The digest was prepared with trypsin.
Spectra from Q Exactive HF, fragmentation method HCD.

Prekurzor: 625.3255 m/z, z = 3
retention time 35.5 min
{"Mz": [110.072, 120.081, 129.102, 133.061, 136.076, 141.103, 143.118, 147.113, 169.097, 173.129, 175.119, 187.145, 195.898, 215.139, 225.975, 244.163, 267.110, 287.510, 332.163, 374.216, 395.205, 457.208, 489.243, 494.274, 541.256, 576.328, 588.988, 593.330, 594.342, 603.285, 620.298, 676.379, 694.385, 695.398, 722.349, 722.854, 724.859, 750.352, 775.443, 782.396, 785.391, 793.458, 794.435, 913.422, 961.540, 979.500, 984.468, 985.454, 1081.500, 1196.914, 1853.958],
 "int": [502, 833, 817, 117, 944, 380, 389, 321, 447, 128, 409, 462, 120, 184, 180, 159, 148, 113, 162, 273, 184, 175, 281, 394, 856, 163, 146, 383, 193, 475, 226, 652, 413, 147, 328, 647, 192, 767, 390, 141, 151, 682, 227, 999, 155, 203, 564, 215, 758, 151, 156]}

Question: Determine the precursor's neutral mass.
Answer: Applying (m/z − 1.00728) × 3 yields 1872.955 Da.

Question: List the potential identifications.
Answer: VSHAVVTVPAYFNDAQR, high

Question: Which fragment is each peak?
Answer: 110.072 -> immonium H, 120.081 -> immonium F, 136.076 -> immonium Y, 169.097 -> b2-H2O, 175.119 -> y1, 332.163 -> PAY internal, 374.216 -> y3, 395.205 -> b4, 457.208 -> y7 2+, 489.243 -> y4, 494.274 -> b5, 541.256 -> y9 2+, 603.285 -> y5, 676.379 -> b7-H2O, 694.385 -> b7, 750.352 -> y6, 775.443 -> b8-H2O, 793.458 -> b8, 913.422 -> y7, 961.540 -> b10, 984.468 -> y8, 1081.500 -> y9

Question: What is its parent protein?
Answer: 78 kDa glucose-regulated protein (F2P81_016076, A0A6A4SK68), residues 213 to 229; it is shared, with other genes numbering 2.